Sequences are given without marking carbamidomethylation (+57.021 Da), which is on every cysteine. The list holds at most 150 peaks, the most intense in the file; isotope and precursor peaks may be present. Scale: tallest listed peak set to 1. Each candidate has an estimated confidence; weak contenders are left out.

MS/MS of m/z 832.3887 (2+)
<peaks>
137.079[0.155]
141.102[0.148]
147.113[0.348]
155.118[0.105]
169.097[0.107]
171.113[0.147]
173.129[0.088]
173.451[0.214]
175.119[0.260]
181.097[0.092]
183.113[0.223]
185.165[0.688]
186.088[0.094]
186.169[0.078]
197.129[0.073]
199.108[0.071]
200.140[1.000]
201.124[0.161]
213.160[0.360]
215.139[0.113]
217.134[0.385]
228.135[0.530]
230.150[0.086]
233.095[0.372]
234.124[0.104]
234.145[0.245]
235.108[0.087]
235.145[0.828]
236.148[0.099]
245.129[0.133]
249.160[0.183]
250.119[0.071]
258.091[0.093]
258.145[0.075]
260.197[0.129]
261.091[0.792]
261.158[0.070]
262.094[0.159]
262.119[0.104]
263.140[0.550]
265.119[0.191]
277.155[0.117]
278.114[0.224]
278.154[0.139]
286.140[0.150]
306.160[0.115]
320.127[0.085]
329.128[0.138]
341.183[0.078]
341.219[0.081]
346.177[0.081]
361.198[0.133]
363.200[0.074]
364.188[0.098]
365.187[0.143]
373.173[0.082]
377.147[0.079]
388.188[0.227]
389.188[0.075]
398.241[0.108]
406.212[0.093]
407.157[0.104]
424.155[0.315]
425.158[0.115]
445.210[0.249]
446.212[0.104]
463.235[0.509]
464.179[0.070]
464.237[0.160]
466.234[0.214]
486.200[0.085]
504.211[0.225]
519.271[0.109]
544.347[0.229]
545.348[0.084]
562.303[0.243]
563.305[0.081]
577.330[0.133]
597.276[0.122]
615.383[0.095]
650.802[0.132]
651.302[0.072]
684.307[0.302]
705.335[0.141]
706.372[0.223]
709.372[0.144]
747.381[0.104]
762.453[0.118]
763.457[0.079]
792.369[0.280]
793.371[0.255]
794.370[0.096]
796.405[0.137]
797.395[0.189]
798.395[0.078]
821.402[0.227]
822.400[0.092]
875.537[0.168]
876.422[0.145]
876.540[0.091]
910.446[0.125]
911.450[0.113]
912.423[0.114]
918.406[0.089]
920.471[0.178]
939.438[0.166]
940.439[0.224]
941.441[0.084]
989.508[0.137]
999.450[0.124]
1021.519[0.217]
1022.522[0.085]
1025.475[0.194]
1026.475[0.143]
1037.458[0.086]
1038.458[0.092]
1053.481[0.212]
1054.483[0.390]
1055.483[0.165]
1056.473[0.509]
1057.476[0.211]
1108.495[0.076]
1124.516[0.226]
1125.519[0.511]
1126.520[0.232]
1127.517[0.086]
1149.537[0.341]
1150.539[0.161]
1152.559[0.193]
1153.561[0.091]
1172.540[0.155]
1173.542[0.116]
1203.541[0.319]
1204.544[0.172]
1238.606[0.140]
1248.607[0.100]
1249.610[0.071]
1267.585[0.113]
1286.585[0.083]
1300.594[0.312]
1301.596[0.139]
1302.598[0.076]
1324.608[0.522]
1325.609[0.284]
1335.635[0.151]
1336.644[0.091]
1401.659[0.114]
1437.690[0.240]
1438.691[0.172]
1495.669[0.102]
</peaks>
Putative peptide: VYTPFGSDISMTMSK
Conf.: 99%
Modified residues: none; Calculated monoisotopic mass: 1662.7633 Da; Bonds covered: 13 of 14; From protein: ABC transporter, substrate-binding protein (HMPREF0397_1683, D5REP8); Position in protein: 63-77; Taxon: Fusobacterium nucleatum; Observed mass: 1662.763 Da
Interpreted peaks: 147.11 y1 | 234.15 y2 | 235.15 a2 | 236.15 a2 13C | 245.13 b2-18 | 263.14 b2 | 320.13 int SMT | 346.18 b3-18 | 364.19 b3 | 365.19 y3 | 373.17 int GSDI | 407.16 int FGSD | 466.23 y4 | 504.21 int PFGSD | 597.28 y5 | 650.80 y12(2+) | 651.30 y12(2+) 13C | 684.31 y6 | 797.40 y7 | 798.40 y7 13C | 912.42 y8 | 999.45 y9 | 1038.46 y10-18 | 1056.47 y10 | 1057.48 y10 13C | 1203.54 y11 | 1204.54 y11 13C | 1300.59 y12 | 1301.60 y12 13C | 1302.60 y12 13C2
Further peaks fit a co-eluting peptide: IVYNFDNSFVGGAMK, charge 2, m/z 831.41; its peaks: 213.16 b2 | 278.15 y2 | 406.21 y4 | 463.24 y5 | 562.30 y6 | 709.37 y7 | 796.41 y8 | 910.45 y9 | 1025.48 y10 | 1172.54 y11 | 1286.59 y12

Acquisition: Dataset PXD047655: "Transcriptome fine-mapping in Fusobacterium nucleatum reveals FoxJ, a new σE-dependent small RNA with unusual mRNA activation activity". Taxonomy: Fusobacterium nucleatum subsp. nucleatum ATCC 23726. Digestion enzyme: trypsin. The mass spectrometer used was Orbitrap Fusion, with HCD as the fragmentation method.